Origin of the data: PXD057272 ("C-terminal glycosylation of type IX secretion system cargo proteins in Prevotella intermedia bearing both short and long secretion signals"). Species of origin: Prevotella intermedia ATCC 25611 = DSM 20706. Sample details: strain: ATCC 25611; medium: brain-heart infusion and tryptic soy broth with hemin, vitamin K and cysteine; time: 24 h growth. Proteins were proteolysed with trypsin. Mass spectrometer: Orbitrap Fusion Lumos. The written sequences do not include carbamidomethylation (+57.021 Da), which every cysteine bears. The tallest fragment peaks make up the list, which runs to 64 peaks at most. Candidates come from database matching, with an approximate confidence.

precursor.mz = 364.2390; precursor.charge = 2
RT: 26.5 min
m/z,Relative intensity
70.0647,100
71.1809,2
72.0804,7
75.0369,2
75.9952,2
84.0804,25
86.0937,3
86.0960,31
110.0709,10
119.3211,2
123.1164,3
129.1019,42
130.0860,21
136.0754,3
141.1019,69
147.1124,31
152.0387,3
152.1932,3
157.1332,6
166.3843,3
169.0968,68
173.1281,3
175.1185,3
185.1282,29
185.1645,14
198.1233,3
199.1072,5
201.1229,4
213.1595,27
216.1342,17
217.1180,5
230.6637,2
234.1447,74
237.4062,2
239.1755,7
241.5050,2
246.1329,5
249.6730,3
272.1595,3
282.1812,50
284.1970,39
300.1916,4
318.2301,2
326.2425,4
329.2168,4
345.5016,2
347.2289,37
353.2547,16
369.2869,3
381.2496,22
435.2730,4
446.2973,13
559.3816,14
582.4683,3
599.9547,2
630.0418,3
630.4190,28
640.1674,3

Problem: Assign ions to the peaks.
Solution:
70.0647  imm P
234.1447  y2
141.1019  a2
169.0968  b2
282.1812  b3
129.1019  y1-18
284.1970  int. ALV
347.2289  y3
147.1124  y1
86.0960  imm L/I
185.1282  int. AL
630.4190  y6
213.1595  int. LV
84.0804  imm K-17
381.2496  b4
130.0860  y1-17
216.1342  y2-18
353.2547  a4
559.3816  y5
185.1645  int. LV-28
446.2973  y4
72.0804  imm V
157.1332  int. AL-28
217.1180  y2-17
201.1229  int. IS
326.2425  int. LVI
300.1916  int. VIS
329.2168  y3-18
173.1281  int. IS-28

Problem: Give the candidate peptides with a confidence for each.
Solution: PALVISK, probability 99%